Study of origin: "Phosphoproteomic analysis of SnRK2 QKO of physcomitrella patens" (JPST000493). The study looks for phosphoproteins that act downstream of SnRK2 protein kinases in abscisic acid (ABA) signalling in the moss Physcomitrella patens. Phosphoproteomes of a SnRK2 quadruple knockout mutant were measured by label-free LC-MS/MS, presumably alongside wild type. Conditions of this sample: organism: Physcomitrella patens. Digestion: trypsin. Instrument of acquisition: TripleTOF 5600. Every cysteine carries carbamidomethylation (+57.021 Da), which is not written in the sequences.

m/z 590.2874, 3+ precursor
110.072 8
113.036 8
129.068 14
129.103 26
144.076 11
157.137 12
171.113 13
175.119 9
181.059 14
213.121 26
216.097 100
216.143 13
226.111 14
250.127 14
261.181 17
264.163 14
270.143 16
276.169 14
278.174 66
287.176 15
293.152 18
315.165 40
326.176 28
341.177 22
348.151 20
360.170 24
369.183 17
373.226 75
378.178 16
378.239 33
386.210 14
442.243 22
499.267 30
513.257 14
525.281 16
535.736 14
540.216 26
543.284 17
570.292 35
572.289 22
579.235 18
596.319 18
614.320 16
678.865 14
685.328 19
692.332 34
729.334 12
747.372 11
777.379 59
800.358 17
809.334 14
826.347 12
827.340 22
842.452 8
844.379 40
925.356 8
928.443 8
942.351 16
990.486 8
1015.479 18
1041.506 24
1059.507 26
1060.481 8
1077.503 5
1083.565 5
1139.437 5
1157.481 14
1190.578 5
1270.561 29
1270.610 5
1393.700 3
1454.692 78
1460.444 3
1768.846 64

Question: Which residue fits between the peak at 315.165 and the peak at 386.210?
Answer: The residue mass of alanine (A) is 71.037, which matches the gap of 71.045.

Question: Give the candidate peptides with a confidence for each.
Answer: TNVALLSKDDATS[Phospho]PTR (confident, 98%)

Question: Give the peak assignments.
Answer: int VA at 171.113; y1 at 175.119; b2 at 216.097; y2 at 276.169; a3 at 287.176; b3 at 315.165; b4-NH3 at 369.183; y3 at 373.226; b4 at 386.210; y4-H3PO4 at 442.243; y9++ at 535.736; y4 at 540.216; y5-H3PO4 at 543.284; y10++ at 579.235; y6-H3PO4 at 614.320; y13-H3PO4++ at 678.865; y12++ at 692.332; y14++ at 777.379; y7-H2O at 809.334; y7 at 827.340; y8-H3PO4 at 844.379; y8 at 942.351; y10-H3PO4 at 1059.507; y10 at 1157.481; y11 at 1270.561; y13 at 1454.692; prec at 1768.846

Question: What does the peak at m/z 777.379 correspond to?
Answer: Peak m/z 777.379 -> y14++: the last 14 residues (VALLSKDDATSPTR), charge 2+.

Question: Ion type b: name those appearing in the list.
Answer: b2, b3 and b4.